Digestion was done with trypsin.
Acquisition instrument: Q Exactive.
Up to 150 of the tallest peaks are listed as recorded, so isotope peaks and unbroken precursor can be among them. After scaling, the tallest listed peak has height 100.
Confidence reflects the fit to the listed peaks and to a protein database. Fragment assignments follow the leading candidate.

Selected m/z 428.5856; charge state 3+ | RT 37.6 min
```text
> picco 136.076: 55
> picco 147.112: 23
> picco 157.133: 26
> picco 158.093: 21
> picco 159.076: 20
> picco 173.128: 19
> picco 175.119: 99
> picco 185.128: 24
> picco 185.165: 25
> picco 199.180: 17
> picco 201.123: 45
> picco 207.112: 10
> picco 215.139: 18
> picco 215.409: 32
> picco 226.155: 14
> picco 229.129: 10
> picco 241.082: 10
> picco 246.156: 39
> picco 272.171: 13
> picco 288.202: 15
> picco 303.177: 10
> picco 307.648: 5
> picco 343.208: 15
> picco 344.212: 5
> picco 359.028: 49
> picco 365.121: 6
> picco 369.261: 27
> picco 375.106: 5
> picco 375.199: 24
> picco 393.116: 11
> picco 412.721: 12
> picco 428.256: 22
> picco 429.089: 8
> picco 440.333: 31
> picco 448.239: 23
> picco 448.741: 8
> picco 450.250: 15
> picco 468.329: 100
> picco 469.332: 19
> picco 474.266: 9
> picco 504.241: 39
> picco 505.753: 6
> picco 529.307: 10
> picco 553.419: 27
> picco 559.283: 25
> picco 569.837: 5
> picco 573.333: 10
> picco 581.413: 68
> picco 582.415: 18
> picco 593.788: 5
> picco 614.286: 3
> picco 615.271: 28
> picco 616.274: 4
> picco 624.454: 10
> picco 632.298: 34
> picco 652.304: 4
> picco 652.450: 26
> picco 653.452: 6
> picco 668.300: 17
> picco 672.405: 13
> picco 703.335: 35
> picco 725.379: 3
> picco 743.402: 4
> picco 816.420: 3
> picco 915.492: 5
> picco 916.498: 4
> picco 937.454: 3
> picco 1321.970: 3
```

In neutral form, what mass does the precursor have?
Evaluating 3 × (m/z − 1.00728) gives 1282.735 Da.

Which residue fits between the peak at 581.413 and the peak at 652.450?
Delta = 71.037; match: alanine (A) (residue mass 71.037).

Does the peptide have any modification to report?
No, nothing to report.

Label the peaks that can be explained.
175.119 [y1 +R], 246.156 [y2 +A], 375.199 [y3 +E], 504.241 [y4 +E], 632.298 [y5 +Q], 703.335 [y6 +A], 816.420 [y7 +L], 915.492 [y8 +V], 369.261 [b3 +RVI], 468.329 [b4 +V], 581.413 [b5 +L], 652.450 [b6 +A], 158.093 [y1-NH3], 229.129 [y2-NH3], 614.286 [y5-H2O], 615.271 [y5-NH3], 307.648 [y5-H2O++], 226.155 [b4-NH3++], 440.333 [a4], 553.419 [a5], 624.454 [a6], 157.133 [int. LA-CO], 185.128 [int. LA], 469.332 [b4 M+1], 582.415 [b5 M+1], 616.274 [y5-NH3 M+1], 653.452 [b6 M+1], 916.498 [y8 M+1]

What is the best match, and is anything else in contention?
RVIVLAQEEAR
Est. probability: 0.99